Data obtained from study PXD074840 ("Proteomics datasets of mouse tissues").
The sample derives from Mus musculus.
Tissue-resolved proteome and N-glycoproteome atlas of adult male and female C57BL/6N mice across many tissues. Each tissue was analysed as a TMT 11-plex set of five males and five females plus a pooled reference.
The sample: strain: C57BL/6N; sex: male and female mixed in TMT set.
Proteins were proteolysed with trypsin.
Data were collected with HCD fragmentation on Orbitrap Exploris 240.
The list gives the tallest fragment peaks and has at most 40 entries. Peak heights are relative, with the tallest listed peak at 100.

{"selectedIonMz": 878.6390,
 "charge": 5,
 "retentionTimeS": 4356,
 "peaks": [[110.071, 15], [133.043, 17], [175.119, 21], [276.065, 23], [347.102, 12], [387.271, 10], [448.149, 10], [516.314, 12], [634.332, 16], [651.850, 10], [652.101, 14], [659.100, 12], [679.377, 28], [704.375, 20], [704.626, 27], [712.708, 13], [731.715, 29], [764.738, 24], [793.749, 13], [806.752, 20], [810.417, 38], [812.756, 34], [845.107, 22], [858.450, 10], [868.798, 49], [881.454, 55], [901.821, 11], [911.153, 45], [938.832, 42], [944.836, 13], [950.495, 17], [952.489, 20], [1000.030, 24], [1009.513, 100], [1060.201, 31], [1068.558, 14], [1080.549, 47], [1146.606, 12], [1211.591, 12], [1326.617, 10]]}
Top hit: [TMT6plex]-IRDEDK[TMT6plex]ESTFGYVHGVSGPVVTAC[Carbamidomethyl]DMAGAAMYELVR, probability 99%
Calculated mass: 4388.1645 Da
Precursor mass error: -1.3 ppm
Bond coverage: 22 of 35
Source protein: V-type proton ATPase catalytic subunit A (Atp6v1a, P50516)
Taxon: Mus musculus
Precursor neutral mass: 4388.159 Da
Residues the ladder does not order: I1-D5, K6-Y12, A23-C24, L34-V35
Identified fragments:
- y1, 175.12
- y3, 387.27
- y4, 516.31
- y5, 679.38
- y6, 810.42
- y7, 881.45
- y8, 952.49
- y9, 1009.51
- y10, 1080.55
- y11, 1211.59
- y12, 1326.62
- b5, 858.45
- b12++, 950.50
- b13++, 1000.03
- b14++, 1068.56
- b14+++, 712.71
- b15+++, 731.72
- b16++, 1146.61
- b16+++, 764.74
- b17+++, 793.75
- b18+++, 812.76
- b19+++, 845.11
- b21+++, 911.15
- b22+++, 944.84
- b25+++, 1060.20
- int. C[Carbamidomethyl]D, 276.07
- int. AC[Carbamidomethyl]D, 347.10
- int. TAC[Carbamidomethyl]D, 448.15
- immonium H, 110.07
- immonium C(cam), 133.04